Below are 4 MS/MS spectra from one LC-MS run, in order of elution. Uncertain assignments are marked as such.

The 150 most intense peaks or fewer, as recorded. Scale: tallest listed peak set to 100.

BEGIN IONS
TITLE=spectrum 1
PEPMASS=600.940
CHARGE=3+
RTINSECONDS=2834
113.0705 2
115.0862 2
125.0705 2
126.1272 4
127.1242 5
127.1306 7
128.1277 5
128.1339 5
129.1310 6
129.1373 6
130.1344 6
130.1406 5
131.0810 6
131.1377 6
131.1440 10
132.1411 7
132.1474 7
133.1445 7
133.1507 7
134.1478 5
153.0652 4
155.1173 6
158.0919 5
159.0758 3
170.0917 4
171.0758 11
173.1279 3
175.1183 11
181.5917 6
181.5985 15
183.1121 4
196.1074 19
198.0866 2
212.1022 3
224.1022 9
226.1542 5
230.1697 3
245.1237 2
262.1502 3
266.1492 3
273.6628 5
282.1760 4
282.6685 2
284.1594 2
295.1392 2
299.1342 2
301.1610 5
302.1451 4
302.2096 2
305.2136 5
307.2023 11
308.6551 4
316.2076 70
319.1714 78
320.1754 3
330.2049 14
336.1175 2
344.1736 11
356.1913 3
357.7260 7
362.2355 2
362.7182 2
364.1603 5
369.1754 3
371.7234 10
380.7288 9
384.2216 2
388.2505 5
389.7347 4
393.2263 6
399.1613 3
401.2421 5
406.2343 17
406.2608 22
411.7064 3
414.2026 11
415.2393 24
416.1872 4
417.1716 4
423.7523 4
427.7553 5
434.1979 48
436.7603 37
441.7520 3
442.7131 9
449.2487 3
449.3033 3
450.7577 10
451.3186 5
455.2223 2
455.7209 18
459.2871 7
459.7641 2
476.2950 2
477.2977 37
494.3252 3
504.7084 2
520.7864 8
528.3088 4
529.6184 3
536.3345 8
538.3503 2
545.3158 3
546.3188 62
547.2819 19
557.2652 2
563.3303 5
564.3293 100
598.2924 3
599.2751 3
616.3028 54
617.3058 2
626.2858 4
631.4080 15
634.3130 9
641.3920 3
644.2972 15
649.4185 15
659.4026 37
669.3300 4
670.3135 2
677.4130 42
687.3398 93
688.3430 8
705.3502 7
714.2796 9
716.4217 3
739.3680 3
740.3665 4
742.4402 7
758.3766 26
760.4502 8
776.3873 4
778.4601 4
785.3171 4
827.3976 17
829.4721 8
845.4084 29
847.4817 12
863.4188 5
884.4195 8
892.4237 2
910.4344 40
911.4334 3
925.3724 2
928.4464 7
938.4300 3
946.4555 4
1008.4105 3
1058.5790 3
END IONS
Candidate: [TMTpro]-TAS[Phospho]LTSAAS[Phospho]IDGSR
How sure: 95%
Competing matches: none close
Ions assigned: [(126.1272, "reporter ion"), (127.1242, "reporter ion"), (127.1306, "reporter ion"), (128.1277, "reporter ion"), (128.1339, "reporter ion"), (129.1310, "reporter ion"), (129.1373, "reporter ion"), (130.1344, "reporter ion"), (130.1406, "reporter ion"), (131.0810, "int SA-CO"), (131.1377, "reporter ion"), (131.1440, "reporter ion"), (132.1411, "reporter ion"), (132.1474, "reporter ion"), (133.1445, "reporter ion"), (133.1507, "reporter ion"), (134.1478, "reporter ion"), (158.0919, "y1-NH3"), (159.0758, "int SA"), (175.1183, "y1"), (245.1237, "y2-NH3"), (262.1502, "y2"), (301.1610, "y3-H2O"), (302.1451, "y3-NH3"), (305.2136, "intact tag"), (308.6551, "y6-H3PO4 2+"), (319.1714, "y3"), (320.1754, "y3 M+1"), (344.1736, "y7-H3PO4 2+"), (406.2608, "b1"), (416.1872, "y4-H2O"), (417.1716, "y4-NH3"), (434.1979, "y4"), (449.3033, "a2"), (459.2871, "b2-H2O"), (477.2977, "b2"), (546.3188, "b3-H3PO4"), (547.2819, "y5"), (616.3028, "a3"), (617.3058, "a3 M+1"), (626.2858, "b3-H2O"), (644.2972, "b3"), (659.4026, "b4-H3PO4"), (687.3398, "y7-H3PO4"), (688.3430, "y7-H3PO4 M+1"), (714.2796, "y6"), (739.3680, "b4-H2O"), (758.3766, "y8-H3PO4"), (760.4502, "b5-H3PO4"), (785.3171, "y7"), (845.4084, "y9-H3PO4"), (847.4817, "b6-H3PO4"), (925.3724, "y9-H2O"), (946.4555, "y10-H3PO4")]

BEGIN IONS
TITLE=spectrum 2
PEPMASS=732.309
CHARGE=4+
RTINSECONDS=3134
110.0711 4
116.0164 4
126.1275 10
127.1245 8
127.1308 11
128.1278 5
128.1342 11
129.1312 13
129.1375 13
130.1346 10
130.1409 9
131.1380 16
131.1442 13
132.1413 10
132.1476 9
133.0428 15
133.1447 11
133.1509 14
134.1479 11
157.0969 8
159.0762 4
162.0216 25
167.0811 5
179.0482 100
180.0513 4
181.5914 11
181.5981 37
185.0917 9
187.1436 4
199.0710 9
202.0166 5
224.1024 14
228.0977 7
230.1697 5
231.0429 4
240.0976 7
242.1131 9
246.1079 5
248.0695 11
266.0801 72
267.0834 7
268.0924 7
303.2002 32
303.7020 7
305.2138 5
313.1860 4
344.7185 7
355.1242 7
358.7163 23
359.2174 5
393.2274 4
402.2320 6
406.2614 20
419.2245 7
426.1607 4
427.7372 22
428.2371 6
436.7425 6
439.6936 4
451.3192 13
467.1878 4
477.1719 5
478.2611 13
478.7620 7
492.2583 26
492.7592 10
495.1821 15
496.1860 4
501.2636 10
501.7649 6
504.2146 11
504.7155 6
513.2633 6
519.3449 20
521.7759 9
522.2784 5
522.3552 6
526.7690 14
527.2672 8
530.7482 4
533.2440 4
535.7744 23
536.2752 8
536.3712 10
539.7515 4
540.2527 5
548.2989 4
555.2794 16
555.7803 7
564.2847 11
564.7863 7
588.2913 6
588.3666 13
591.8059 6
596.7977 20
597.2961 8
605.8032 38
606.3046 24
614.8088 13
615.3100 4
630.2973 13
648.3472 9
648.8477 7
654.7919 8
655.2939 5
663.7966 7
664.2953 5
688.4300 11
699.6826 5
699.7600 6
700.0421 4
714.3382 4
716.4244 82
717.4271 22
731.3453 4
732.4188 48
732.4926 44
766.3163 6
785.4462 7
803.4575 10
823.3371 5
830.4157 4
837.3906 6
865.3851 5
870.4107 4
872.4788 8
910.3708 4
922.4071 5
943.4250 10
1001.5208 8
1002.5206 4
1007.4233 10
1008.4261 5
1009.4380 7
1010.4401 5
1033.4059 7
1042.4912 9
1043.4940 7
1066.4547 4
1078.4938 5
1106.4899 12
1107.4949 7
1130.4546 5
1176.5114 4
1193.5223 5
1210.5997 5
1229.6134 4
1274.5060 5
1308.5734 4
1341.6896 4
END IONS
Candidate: [TMTpro]-TLS[Phospho]QSS[Phospho]ESGTLPSGPPGHTM[Oxidation]EVSC[Carbamidomethyl]
How sure: 55%
Competing matches: [TMTpro]-TLS[Phospho]QSSES[Phospho]GTLPSGPPGHTM[Oxidation]EVSC[Carbamidomethyl] (20%); [TMTpro]-TLS[Phospho]QSSESGT[Phospho]LPSGPPGHTM[Oxidation]EVSC[Carbamidomethyl] (10%)
The peaks do not settle the modification site.
Ions assigned (top candidate): [(110.0711, "imm. H"), (126.1275, "reporter ion"), (127.1245, "reporter ion"), (127.1308, "reporter ion"), (128.1278, "reporter ion"), (128.1342, "reporter ion"), (129.1312, "reporter ion"), (129.1375, "reporter ion"), (130.1346, "reporter ion"), (130.1409, "reporter ion"), (131.1380, "reporter ion"), (131.1442, "reporter ion"), (132.1413, "reporter ion"), (132.1476, "reporter ion"), (133.0428, "imm. C(cam)"), (133.1447, "reporter ion"), (133.1509, "reporter ion"), (134.1479, "reporter ion"), (179.0482, "y1"), (180.0513, "y1 M+1"), (224.1024, "int PSG-H2O"), (228.0977, "int SGT-H2O"), (242.1131, "int PSG"), (246.1079, "int SGT"), (248.0695, "y2-H2O"), (266.0801, "y2"), (267.0834, "y2 M+1"), (305.2138, "intact tag"), (406.2614, "b1"), (519.3449, "b2"), (588.3666, "b3-H3PO4"), (716.4244, "b4-H3PO4"), (717.4271, "b4-H3PO4 M+1"), (803.4575, "b5-H3PO4"), (865.3851, "y17 2+"), (1033.4059, "y9"), (1066.4547, "y10-CH4SO"), (1130.4546, "y10"), (1274.5060, "y12")]

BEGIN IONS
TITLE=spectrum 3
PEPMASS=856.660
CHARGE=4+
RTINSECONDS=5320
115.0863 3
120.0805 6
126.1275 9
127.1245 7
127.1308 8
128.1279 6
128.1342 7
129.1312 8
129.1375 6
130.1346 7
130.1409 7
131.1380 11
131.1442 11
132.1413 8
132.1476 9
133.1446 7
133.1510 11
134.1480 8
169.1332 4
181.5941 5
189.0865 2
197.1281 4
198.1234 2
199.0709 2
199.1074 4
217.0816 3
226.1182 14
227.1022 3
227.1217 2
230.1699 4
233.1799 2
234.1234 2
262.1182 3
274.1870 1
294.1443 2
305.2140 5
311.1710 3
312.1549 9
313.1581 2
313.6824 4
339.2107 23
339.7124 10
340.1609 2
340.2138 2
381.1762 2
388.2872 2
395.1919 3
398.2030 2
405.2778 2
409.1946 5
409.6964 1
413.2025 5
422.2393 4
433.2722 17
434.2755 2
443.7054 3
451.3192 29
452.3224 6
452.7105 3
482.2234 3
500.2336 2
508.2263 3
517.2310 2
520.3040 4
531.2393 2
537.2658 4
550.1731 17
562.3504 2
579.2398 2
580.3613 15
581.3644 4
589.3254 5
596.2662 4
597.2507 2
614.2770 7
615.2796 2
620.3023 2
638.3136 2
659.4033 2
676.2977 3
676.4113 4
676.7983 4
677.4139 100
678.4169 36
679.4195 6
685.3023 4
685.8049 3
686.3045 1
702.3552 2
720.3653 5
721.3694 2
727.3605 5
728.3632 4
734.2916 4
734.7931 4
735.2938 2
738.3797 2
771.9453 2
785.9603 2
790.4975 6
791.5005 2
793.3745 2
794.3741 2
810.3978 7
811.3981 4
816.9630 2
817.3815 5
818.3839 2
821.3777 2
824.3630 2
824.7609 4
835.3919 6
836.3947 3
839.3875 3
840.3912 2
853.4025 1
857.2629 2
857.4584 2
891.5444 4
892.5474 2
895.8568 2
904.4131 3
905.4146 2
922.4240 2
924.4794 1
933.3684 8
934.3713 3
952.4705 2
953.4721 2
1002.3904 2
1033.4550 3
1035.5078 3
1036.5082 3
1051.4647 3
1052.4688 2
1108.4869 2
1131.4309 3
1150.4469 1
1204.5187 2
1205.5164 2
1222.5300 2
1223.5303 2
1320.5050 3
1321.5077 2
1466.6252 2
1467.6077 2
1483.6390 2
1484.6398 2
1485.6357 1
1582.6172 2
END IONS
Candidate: [TMTpro]-QSS[Phospho]MDSEGNFNPQPVDTSNITIPEK[TMTpro]
How sure: 90%
Competing matches: none close
Ions assigned: [(120.0805, "imm. F"), (126.1275, "reporter ion"), (127.1245, "reporter ion"), (127.1308, "reporter ion"), (128.1279, "reporter ion"), (128.1342, "reporter ion"), (129.1312, "reporter ion"), (129.1375, "reporter ion"), (130.1346, "reporter ion"), (130.1409, "reporter ion"), (131.1380, "reporter ion"), (131.1442, "reporter ion"), (132.1413, "reporter ion"), (132.1476, "reporter ion"), (133.1446, "reporter ion"), (133.1510, "reporter ion"), (134.1480, "reporter ion"), (169.1332, "int PV-CO"), (189.0865, "int TS"), (197.1281, "int PV"), (198.1234, "int PQ-CO"), (199.0709, "int SE-H2O"), (199.1074, "int PE-CO"), (217.0816, "int SE"), (226.1182, "int PQ"), (227.1022, "int PE"), (227.1217, "int PQ M+1"), (234.1234, "int NF-CO"), (262.1182, "int NF"), (305.2140, "intact tag"), (312.1549, "int PVD"), (313.1581, "int PVD M+1"), (339.2107, "y3 2+"), (339.7124, "y3 2+ M+1"), (340.1609, "int NPQ"), (340.2138, "y3 2+ M+2"), (405.2778, "a1"), (413.2025, "int PVDT"), (422.2393, "int PQPV"), (433.2722, "b1"), (434.2755, "b1 M+1"), (451.3192, "y1"), (452.3224, "y1 M+1"), (500.2336, "int PVDTS"), (520.3040, "b2"), (537.2658, "int PQPVD"), (562.3504, "y2-H2O"), (580.3613, "y2"), (581.3644, "y2 M+1"), (589.3254, "b3-H3PO4"), (614.2770, "int PVDTSN"), (615.2796, "int PVDTSN M+1"), (638.3136, "int PQPVDT"), (659.4033, "y3-H2O"), (677.4139, "y3"), (678.4169, "y3 M+1"), (679.4195, "y3 M+2"), (720.3653, "b4-H3PO4"), (721.3694, "b4-H3PO4 M+1"), (790.4975, "y4"), (791.5005, "y4 M+1"), (835.3919, "b5-H3PO4"), (836.3947, "b5-H3PO4 M+1"), (891.5444, "y5"), (892.5474, "y5 M+1"), (922.4240, "b6-H3PO4"), (933.3684, "b5"), (934.3713, "b5 M+1"), (1002.3904, "b6-H2O"), (1051.4647, "b7-H3PO4"), (1052.4688, "b7-H3PO4 M+1"), (1108.4869, "b8-H3PO4"), (1131.4309, "b7-H2O"), (1222.5300, "b9-H3PO4"), (1223.5303, "b9-H3PO4 M+1"), (1320.5050, "b9"), (1321.5077, "b9 M+1"), (1483.6390, "b11-H3PO4"), (1484.6398, "b11-H3PO4 M+1"), (1485.6357, "b11-H3PO4 M+2")]

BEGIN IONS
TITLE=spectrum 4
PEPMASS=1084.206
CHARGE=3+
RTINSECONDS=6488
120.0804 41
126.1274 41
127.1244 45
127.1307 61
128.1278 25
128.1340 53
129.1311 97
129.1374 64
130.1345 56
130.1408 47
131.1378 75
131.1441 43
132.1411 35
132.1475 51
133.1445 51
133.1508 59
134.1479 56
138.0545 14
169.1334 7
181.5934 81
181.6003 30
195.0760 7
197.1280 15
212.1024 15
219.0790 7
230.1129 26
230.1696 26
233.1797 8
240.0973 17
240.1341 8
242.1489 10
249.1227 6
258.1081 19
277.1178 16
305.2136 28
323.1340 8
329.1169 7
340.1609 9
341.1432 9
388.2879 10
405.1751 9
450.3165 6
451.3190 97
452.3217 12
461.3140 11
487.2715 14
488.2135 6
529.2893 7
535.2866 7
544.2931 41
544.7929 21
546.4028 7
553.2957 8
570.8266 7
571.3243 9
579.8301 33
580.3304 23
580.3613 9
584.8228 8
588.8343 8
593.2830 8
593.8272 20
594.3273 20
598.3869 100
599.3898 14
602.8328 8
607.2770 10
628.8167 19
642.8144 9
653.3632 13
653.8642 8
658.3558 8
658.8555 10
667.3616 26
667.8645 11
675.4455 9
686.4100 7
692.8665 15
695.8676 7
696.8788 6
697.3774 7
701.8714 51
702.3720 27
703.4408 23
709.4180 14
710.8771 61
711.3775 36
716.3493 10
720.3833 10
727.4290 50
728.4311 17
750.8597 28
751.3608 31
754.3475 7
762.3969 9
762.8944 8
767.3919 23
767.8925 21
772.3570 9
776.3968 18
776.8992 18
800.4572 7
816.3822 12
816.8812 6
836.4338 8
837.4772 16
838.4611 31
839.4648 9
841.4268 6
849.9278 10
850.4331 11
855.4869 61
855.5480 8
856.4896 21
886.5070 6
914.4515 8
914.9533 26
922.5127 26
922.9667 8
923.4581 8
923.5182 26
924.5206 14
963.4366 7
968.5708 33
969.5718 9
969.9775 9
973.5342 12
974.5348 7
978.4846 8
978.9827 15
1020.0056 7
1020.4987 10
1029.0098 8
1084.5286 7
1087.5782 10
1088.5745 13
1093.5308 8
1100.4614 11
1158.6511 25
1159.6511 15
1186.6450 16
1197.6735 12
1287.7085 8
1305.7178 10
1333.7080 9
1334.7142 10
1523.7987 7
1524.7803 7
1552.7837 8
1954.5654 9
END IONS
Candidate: [TMTpro]-RIEGGSS[Phospho]NVFSMFEQTQIQEFK[TMTpro]
How sure: 75%
Competing matches: [TMTpro]-RIEGGS[Phospho]SNVFSMFEQTQIQEFK[TMTpro] (25%)
The peaks do not settle the modification site.
Ions assigned (top candidate): [(120.0804, "imm. F"), (126.1274, "reporter ion"), (127.1244, "reporter ion"), (127.1307, "reporter ion"), (128.1278, "reporter ion"), (128.1340, "reporter ion"), (129.1311, "reporter ion"), (129.1374, "reporter ion"), (130.1345, "reporter ion"), (130.1408, "reporter ion"), (131.1378, "reporter ion"), (131.1441, "reporter ion"), (132.1411, "reporter ion"), (132.1475, "reporter ion"), (133.1445, "reporter ion"), (133.1508, "reporter ion"), (134.1479, "reporter ion"), (212.1024, "int QT-H2O"), (219.0790, "int SM"), (230.1129, "int QT"), (240.0973, "int EQ-H2O"), (242.1489, "int QI"), (249.1227, "int FE-CO"), (258.1081, "int EQ"), (277.1178, "int FE"), (305.2136, "intact tag"), (405.1751, "int FEQ"), (451.3190, "y1"), (452.3217, "y1 M+1"), (461.3140, "b1"), (487.2715, "b7-H3PO4 2+"), (544.2931, "b8-H3PO4 2+"), (544.7929, "b8-H3PO4 2+ M+1"), (546.4028, "a2"), (593.2830, "b8 2+"), (593.8272, "b9-H3PO4 2+"), (594.3273, "b9-H3PO4 2+ M+1"), (598.3869, "y2"), (599.3898, "y2 M+1"), (642.8144, "b9 2+"), (667.3616, "b10-H3PO4 2+"), (667.8645, "b10-H3PO4 2+ M+1"), (675.4455, "a3"), (686.4100, "b3-NH3"), (703.4408, "b3"), (709.4180, "y3-H2O"), (710.8771, "b11-H3PO4 2+"), (711.3775, "b11-H3PO4 2+ M+1"), (716.3493, "b10 2+"), (727.4290, "y3"), (728.4311, "y3 M+1"), (750.8597, "b11-H2O 2+"), (751.3608, "b11-H2O 2+ M+1"), (776.3968, "b12-H3PO4 2+"), (776.8992, "b12-H3PO4 2+ M+1"), (800.4572, "b5-NH3"), (816.3822, "b12-H2O 2+"), (816.8812, "b12-H2O 2+ M+1"), (837.4772, "y4-H2O"), (838.4611, "y4-NH3"), (839.4648, "y4-NH3 M+1"), (849.9278, "b13-H3PO4 2+"), (850.4331, "b13-H3PO4 2+ M+1"), (855.4869, "y4"), (856.4896, "y4 M+1"), (886.5070, "b6-H2O"), (914.4515, "b14-H3PO4 2+"), (963.4366, "b14 2+"), (968.5708, "y5"), (969.5718, "y5 M+1"), (973.5342, "b7-H3PO4"), (974.5348, "b7-H3PO4 M+1"), (978.4846, "b15-H3PO4 2+"), (978.9827, "b15-H3PO4 2+ M+1"), (1029.0098, "b16-H3PO4 2+"), (1087.5782, "b8-H3PO4"), (1088.5745, "b8-H3PO4 M+1"), (1186.6450, "b9-H3PO4"), (1197.6735, "y7"), (1333.7080, "b10-H3PO4"), (1334.7142, "b10-H3PO4 M+1")]

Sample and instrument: The sample material stems from Mus musculus. Recorded for this sample: strain: Collaborative Cross strains (mixed in multiplex); material: heart; treatment: fasted 6 hours; extract: Fe-NTA phosphopeptide enrichment; multiplexed samples: male and female mice of 58 Collaborative Cross strains plus pooled reference. Proteins were cut into peptides with trypsin. Fragment ions were generated by HCD.